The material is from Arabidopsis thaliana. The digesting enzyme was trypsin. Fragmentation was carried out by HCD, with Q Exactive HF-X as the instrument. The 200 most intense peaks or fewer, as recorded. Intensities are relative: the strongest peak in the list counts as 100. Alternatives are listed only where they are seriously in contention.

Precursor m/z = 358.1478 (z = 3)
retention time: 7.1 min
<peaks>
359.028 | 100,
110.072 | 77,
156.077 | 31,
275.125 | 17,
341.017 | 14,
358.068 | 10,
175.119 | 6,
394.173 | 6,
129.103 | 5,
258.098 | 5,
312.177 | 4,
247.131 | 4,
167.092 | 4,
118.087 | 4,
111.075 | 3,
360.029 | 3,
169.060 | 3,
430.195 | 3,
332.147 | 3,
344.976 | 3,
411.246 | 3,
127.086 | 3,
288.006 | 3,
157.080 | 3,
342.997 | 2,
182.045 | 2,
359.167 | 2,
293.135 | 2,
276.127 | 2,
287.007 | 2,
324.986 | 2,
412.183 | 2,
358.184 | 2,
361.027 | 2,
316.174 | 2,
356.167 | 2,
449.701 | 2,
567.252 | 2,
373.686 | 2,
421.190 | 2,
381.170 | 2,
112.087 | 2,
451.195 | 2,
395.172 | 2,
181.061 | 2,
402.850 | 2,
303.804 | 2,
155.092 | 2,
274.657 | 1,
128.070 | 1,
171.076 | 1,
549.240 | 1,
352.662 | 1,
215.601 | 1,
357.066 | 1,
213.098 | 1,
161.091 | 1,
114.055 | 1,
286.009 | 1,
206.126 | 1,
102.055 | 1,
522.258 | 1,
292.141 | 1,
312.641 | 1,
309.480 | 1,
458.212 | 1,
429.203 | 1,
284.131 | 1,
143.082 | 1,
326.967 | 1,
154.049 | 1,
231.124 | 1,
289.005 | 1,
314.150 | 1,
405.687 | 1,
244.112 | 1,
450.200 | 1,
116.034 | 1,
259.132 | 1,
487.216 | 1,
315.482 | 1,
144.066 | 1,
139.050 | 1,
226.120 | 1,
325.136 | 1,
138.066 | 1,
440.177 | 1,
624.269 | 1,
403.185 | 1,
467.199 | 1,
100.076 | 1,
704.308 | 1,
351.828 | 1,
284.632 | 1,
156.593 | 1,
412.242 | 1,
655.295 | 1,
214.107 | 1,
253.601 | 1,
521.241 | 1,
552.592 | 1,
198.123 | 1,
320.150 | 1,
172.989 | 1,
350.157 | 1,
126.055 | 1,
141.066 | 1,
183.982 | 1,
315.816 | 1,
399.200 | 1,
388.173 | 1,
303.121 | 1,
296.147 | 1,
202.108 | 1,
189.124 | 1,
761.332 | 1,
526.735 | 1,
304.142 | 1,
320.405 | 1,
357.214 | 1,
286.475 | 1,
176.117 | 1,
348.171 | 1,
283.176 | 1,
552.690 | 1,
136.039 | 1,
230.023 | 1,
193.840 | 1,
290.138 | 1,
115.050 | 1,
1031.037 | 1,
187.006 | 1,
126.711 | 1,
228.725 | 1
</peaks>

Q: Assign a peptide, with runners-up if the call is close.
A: DM(ox)DM(ox)HVHR
ID confidence: probable, 90%
Alternatives: -

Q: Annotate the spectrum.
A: 110.072 = imm(H) | 175.119 = y1 | 312.177 = y2 | 111.075 = imm(H) isotope | 411.246 = y3 | 316.174 = y5-CH4SO++ | 373.686 = y6-CH4SO++ | 112.087 = imm(R-NH3) | 274.657 = y4++ | 206.126 = y3++ | 405.687 = y6++ | 156.593 = y2++ | 348.171 = y5++